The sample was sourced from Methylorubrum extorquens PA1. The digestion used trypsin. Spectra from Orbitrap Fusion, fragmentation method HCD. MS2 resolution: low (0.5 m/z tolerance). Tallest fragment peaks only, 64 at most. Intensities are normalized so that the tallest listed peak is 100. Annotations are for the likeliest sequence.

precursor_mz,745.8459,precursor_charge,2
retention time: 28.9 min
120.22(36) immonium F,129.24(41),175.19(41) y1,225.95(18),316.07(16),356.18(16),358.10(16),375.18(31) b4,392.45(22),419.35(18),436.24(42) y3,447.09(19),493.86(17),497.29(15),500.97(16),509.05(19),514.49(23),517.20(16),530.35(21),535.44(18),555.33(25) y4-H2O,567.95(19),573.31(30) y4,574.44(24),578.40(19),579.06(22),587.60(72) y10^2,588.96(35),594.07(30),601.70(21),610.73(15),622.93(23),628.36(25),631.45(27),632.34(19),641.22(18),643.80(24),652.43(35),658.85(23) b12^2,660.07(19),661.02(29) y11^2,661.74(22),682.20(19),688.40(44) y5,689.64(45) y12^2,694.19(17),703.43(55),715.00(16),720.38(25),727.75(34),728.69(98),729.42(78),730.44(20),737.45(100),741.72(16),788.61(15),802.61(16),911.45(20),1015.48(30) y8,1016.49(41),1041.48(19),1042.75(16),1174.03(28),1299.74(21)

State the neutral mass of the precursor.
Subtract 1.00728 from the m/z and multiply the result by 2: 1489.677 Da.

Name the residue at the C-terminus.
R = arginine.

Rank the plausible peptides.
LGFGTNNVDHC[Carbamidomethyl]TR
How sure: firm, 99%

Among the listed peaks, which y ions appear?
y1, y3, y4, y5, y8, y10, y11 and y12.

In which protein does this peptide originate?
Tungsten-containing formate dehydrogenase alpha subunit (Q8KTI7), residues 422 to 434 (not unique: other genes encoding it, 3).